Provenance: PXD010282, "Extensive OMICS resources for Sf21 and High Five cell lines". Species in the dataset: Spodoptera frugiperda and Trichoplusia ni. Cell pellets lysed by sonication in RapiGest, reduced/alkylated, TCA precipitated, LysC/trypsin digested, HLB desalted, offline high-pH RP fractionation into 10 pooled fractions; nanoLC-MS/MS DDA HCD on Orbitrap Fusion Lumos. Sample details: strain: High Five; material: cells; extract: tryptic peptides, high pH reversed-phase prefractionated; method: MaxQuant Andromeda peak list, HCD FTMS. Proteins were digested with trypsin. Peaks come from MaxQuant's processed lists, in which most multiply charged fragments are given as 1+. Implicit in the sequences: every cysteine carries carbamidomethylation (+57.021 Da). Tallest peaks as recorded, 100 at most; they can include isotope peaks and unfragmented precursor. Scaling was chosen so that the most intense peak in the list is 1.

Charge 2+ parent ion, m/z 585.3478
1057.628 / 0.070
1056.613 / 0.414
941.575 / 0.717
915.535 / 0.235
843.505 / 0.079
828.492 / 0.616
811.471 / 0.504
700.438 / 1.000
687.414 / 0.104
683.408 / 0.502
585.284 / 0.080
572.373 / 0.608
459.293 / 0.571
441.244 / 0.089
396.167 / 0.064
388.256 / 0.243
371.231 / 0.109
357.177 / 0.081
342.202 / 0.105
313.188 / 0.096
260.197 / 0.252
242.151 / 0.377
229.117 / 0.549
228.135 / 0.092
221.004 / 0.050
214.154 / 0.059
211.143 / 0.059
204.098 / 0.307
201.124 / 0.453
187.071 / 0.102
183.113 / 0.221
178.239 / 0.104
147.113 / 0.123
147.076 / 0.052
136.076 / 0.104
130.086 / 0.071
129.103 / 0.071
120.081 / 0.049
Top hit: LN[Deamidated]LQQLAQLK
Confidence: firm, 99%
Monoisotopic mass: 1168.6816 Da
Mass error: -0.4 ppm
Intensity explained: 81%
Stretches of unproven order: none
Annotated peaks: 700.44 y6 | 941.58 y8 | 828.49 y7 | 572.37 y5 | 459.29 y4 | 229.12 b2 | 811.47 y7-NH3 | 683.41 y6-NH3 | 201.12 a2 | 1056.61 y9 | 242.15 LQ internal | 260.20 y2 | 388.26 y3 | 147.11 y1 | 371.23 y3-NH3 | 342.20 b3 | 313.19 QLA internal | 441.24 QQLA internal | 357.18 N[Deamidated]LQ internal | 129.10 y1-H2O | 130.09 y1-NH3 | 214.15 LQ-CO internal